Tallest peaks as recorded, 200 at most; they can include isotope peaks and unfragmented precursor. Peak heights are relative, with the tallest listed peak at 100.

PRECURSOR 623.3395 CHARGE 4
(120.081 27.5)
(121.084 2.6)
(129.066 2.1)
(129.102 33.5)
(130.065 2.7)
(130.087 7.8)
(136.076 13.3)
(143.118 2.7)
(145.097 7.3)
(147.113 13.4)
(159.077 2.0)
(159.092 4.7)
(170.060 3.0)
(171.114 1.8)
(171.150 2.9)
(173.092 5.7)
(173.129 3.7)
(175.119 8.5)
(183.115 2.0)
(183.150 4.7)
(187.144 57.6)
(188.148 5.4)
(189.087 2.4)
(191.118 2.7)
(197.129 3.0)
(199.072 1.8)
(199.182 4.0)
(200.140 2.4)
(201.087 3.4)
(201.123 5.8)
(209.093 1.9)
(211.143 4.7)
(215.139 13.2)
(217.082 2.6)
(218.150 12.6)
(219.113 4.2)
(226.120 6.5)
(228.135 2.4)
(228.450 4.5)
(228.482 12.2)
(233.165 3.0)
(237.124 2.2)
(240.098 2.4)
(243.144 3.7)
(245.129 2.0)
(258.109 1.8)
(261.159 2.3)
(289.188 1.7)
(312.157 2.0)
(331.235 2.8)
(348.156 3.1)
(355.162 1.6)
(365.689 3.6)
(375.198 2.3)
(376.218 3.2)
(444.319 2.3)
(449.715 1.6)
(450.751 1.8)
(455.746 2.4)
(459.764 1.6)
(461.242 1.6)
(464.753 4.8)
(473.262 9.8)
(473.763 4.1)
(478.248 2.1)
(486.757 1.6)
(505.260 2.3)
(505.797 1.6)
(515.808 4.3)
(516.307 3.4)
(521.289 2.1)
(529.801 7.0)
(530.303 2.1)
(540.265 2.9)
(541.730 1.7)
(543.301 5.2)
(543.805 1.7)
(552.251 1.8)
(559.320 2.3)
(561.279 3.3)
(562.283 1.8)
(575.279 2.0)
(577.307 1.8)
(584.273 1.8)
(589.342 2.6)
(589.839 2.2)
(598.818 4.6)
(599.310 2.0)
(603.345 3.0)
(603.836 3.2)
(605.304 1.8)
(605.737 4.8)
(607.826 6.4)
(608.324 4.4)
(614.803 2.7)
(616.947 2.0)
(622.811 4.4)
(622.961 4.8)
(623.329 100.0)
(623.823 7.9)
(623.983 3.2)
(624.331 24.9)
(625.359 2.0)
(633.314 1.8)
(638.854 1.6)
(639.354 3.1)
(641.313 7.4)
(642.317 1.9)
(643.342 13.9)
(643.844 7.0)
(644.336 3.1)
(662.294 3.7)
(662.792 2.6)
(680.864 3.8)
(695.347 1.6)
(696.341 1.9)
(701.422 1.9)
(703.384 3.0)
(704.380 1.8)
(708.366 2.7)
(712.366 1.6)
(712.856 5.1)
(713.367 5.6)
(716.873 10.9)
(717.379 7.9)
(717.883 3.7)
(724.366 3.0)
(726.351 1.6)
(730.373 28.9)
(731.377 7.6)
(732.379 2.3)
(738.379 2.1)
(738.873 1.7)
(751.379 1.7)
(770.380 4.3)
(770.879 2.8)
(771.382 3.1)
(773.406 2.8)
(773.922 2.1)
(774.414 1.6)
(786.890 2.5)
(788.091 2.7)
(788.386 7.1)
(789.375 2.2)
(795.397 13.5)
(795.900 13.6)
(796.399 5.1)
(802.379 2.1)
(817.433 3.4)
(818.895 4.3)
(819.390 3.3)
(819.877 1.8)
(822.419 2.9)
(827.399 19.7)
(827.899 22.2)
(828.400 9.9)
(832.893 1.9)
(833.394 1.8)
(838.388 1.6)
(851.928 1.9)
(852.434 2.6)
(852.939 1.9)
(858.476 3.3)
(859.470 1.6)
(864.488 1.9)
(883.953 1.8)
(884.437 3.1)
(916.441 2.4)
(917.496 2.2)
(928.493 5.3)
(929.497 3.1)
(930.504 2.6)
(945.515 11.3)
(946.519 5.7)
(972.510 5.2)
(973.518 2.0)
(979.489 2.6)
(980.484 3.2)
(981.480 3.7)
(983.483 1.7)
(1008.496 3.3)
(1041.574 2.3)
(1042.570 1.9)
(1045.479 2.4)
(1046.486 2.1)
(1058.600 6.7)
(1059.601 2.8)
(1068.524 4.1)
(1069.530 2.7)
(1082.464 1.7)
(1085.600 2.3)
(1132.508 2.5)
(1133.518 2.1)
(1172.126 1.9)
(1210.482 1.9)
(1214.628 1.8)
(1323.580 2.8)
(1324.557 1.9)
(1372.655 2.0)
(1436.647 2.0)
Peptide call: KFRPLSSELFAELNKPQESAAK
Probability correct: 0.99
Modifications: none | Mass error: +0.4 ppm | Bonds covered: 15 of 21 | From protein: Origin recognition complex subunit 1 (ORC1, Q13415) | Protein positions: 164-185 | Species: Homo sapiens | Precursor neutral mass: 2489.329 Da | Residues whose order the peaks leave open: F2-E8
Explained peaks: 120.08 = imm F; 121.08 = imm F isotope; 129.10 = y1-H2O; 130.09 = y1-NH3; 145.10 = y3^2+; 147.11 = y1; 200.14 = y2-H2O; 201.12 = y2-NH3; 218.15 = y2; 289.19 = y3; 348.16 = int. FAE; 355.16 = int. PQE; 365.69 = y7^2+; 376.22 = y4; 461.24 = int. ELFA; 464.75 = b8-NH3^2+; 473.26 = b8^2+; 473.76 = b8^2+ isotope; 478.25 = y13^3+; 486.76 = y9^2+; 505.26 = y5; 521.29 = b9-NH3^2+; 529.80 = b9^2+; 530.30 = b9^2+ isotope; 543.30 = y10^2+; 543.81 = y10^2+ isotope; 598.82 = y11-H2O^2+; 599.31 = y11-NH3^2+; 603.35 = b10^2+; 607.83 = y11^2+; 608.32 = y11^2+ isotope; 633.31 = y6; 638.85 = b11^2+; 643.34 = y12^2+; 643.84 = y12^2+ isotope; 703.38 = b12^2+; 708.37 = y13-NH3^2+; 712.37 = y7-H2O; 716.87 = y13^2+; 717.38 = y13^2+ isotope; 717.88 = y13^2+ 2nd isotope; 730.37 = y7; 731.38 = y7 isotope; 732.38 = y7 2nd isotope; 773.41 = y14^2+; 788.09 = y21^3+; 858.48 = y8; 928.49 = b8-NH3; 929.50 = b8-NH3 isotope; 930.50 = b8-NH3 2nd isotope; 945.52 = b8; 946.52 = b8 isotope; 972.51 = y9; 973.52 = y9 isotope; 1041.57 = b9-NH3; 1042.57 = b9-NH3 isotope; 1058.60 = b9; 1059.60 = b9 isotope; 1085.60 = y10; 1214.63 = y11

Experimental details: The biological material was derived from Homo sapiens. Digestion was done with trypsin. Peptides were fragmented with HCD and the spectra were recorded on Orbitrap Exploris 480.